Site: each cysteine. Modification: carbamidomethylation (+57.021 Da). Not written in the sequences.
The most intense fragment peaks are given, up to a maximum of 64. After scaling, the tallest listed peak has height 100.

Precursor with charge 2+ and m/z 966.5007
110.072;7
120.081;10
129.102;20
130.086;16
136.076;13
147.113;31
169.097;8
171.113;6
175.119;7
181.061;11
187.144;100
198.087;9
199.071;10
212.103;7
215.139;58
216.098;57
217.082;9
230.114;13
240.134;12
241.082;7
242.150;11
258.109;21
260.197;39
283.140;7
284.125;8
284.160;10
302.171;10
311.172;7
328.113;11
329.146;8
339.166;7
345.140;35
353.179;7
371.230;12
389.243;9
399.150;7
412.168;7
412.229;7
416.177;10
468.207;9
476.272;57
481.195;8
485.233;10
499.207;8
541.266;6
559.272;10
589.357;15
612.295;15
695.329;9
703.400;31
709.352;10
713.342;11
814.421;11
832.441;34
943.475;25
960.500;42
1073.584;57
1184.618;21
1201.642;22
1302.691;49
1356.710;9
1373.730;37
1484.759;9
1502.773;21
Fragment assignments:
y_1 +K: 147.11
y_2 +L: 260.20
y_3 +E: 389.24
y_4 +S: 476.27
y_5 +I: 589.36
y_6 +N: 703.40
y_7 +E: 832.44
y_8 +Q: 960.50
y_9 +L: 1073.58
y_10 +Q: 1201.64
y_11 +T: 1302.69
y_12 +A: 1373.73
y_13 +E: 1502.77
b_2 +TL: 215.14
b_3 +S: 302.17
b_5 +QE: 559.27
y_1-H2O: 129.10
y_1-NH3: 130.09
y_3-H2O: 371.23
y_8-NH3: 943.48
y_10-NH3: 1184.62
y_12-NH3: 1356.71
y_13-H2O: 1484.76
b_3-H2O: 284.16
b_5-H2O: 541.27
b_6-H2O: 612.30
b_7-H2O: 713.34
a_2: 187.14
SQ-H2O internal: 198.09
SE-H2O internal: 199.07
TQ-H2O internal: 212.10
SQ internal: 216.10
SE internal: 217.08
TQ internal: 230.11
QL internal: 242.15
QE internal: 258.11
QEA internal: 329.15
SQE internal: 345.14
SQEA internal: 416.18
LQEN internal: 485.23
Likeliest peptide: TLSQEATQLQENISELK (99%)
Modified residues: none; Calculated mass: 1930.9848 Da; Precursor error: +1.1 ppm; Bond coverage: 15 of 16; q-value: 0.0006; Neutral mass: 1930.987 Da; Residues the ladder does not order: T1-L2

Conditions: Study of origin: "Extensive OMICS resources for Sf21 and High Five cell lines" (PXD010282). The study's record names Spodoptera frugiperda and Trichoplusia ni. The digest was prepared with trypsin. Fragment m/z values are singly charged equivalents where a charge could be assigned, and as recorded otherwise.